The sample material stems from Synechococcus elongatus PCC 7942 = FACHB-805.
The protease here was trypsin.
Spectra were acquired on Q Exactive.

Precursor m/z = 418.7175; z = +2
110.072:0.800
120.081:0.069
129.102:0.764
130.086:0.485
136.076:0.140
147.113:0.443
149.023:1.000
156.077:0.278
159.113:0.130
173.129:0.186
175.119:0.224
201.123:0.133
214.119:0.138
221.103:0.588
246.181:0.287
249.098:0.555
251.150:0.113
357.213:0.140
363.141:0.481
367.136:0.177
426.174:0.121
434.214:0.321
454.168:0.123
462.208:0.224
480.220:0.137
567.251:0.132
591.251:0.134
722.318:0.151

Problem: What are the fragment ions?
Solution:
- 110.072: Imm-H
- 129.102: y1-H2O
- 221.103: a2
- 249.098: b2
- 130.086: y1-NH3
- 363.141: b3
- 147.113: y1
- 434.214: a4
- 246.181: y2
- 462.208: b4
- 357.213: y3-H2O
- 214.119: internal NV
- 480.220: internal HNVE
- 591.251: b5

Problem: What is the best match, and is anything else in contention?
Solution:
#1 (-17.03)-QHNVEVK (confident)

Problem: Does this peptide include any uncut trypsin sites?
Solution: None were missed.

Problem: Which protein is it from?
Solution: Translation initiation factor IF-3 (infC, Q31S72), residues 92 to 98.